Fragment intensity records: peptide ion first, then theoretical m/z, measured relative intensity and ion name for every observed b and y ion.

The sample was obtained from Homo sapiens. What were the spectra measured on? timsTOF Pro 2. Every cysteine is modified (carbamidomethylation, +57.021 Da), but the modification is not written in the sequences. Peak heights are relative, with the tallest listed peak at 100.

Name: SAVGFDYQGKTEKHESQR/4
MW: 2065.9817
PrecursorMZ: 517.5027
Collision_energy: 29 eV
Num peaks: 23
258.14 7 b3
303.18 25 y2
328.66 46 y5 2+
390.21 27 y3
392.71 16 y6 2+
507.75 32 y8 2+
519.25 78 y4
527.25 16 b10 2+
571.80 15 y9 2+
600.31 100 y10 2+
656.31 59 y5
664.34 31 y11 2+
706.35 17 b13 2+
745.87 37 y12 2+
784.41 28 y6
803.38 26 y13 2+
868.38 15 b8
876.92 10 y14 2+
905.43 18 y15 2+
913.45 33 y7
1014.50 19 y8
1142.59 7 y9
1199.61 3 y10

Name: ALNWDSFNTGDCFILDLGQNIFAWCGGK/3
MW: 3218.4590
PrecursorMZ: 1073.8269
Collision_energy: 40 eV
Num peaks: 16
299.17 100 b3
421.19 63 y4
607.27 46 y5
619.29 57 y11 2+
675.83 30 y12 2+
678.30 57 y6
687.31 28 b6
825.37 15 y7
938.46 28 y8
1049.47 12 b9
1052.50 30 y9
1057.50 26 y18 2+
1221.52 31 b11
1237.58 47 y11
1528.62 19 b13
1641.70 35 b14

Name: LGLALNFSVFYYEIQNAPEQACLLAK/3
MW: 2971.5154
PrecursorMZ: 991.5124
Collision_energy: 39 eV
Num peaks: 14
355.23 62 b4
515.27 32 y9 2+
604.35 54 y5
671.84 38 y12 2+
675.39 49 y6
803.44 41 y7
915.53 29 b9
1029.50 80 y17 2+
1029.54 65 y9
1062.60 100 b10
1100.58 14 y10
1225.66 14 b11
1342.68 29 y12
1517.77 34 b13

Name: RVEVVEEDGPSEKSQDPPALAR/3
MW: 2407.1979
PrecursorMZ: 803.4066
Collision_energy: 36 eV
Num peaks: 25
385.22 32 b3
478.74 30 b8 2+
484.29 45 b4
527.33 32 y5
583.36 15 b5
606.32 79 y11 2+
624.38 100 y6
649.84 23 y12 2+
712.40 6 b6
726.88 34 y14 2+
739.41 6 y7
771.38 7 b14 2+
784.39 33 y15 2+
835.41 26 b15 2+
841.44 23 b7
867.47 6 y8
892.92 43 b16 2+
941.44 85 b17 2+
954.50 6 y9
956.47 26 b8
962.97 43 y18 2+
1013.49 8 b9
1197.57 19 b11
1326.62 7 b12
1452.74 10 y14

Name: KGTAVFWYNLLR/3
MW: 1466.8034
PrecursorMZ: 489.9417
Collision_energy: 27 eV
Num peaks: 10
288.20 25 y2
358.21 37 b4
401.29 23 y3
457.28 100 b5
477.25 27 b8 2+
515.33 47 y4
604.35 31 b6
678.39 57 y5
790.42 8 b7
864.47 27 y6